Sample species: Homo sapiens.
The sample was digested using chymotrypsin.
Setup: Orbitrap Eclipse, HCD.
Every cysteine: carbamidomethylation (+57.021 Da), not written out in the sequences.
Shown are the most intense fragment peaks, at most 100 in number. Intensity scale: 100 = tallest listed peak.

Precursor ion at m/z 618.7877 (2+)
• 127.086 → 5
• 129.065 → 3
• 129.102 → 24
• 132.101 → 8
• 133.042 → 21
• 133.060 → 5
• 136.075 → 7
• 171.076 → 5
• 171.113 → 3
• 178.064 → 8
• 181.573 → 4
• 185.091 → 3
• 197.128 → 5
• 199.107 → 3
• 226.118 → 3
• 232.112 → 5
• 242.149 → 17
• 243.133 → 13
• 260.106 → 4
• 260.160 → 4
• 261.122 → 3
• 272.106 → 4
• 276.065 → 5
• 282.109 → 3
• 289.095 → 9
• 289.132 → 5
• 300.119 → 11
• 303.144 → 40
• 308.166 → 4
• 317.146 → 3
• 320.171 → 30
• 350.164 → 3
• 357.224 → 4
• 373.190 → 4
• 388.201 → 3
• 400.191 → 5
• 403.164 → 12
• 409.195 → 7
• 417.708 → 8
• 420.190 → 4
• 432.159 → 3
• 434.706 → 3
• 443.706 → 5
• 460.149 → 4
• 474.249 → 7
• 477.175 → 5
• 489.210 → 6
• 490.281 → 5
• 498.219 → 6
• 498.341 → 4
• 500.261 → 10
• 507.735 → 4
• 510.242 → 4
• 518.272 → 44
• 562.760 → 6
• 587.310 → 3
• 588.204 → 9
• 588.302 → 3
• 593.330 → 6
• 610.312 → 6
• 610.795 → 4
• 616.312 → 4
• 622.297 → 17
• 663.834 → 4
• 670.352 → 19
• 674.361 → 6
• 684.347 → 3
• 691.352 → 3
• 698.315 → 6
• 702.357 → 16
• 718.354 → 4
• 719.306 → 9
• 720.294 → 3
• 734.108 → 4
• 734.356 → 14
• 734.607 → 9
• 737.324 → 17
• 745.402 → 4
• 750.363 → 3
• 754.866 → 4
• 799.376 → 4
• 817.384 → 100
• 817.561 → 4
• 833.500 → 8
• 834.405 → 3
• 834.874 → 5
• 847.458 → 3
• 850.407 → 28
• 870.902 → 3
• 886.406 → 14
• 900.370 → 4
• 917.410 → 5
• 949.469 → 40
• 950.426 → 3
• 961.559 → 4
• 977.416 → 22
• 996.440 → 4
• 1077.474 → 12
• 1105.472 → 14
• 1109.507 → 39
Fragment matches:
132.10: y1
260.16: y2
420.19: y3
719.31: y6
917.41: y8
320.17: b2
518.27: b4
308.17: b5(2+)
702.36: b6
817.38: b7
409.20: b7(2+)
977.42: b8
489.21: b8(2+)
1105.47: b9
242.15: y2-18
243.13: y2-17
403.16: y3-17
900.37: y8-17
303.14: b2-17
500.26: b4-18
684.35: b6-18
799.38: b7-18
490.28: a4
674.36: a6
1077.47: a9
282.11: int(PSD-18)
300.12: int(PSD)
460.15: int(PSDC)
498.22: int(PTPSD)
588.20: int(PSDCQ)
133.04: Imm-C(cam)
136.08: Imm-Y
Peptide call: YRPTPSDCQL (99%)
Formula: C52H81N15O18S
Theoretical neutral mass: 1235.5605 Da
Mass error: +0.3 ppm
Share of listed intensity explained: 49%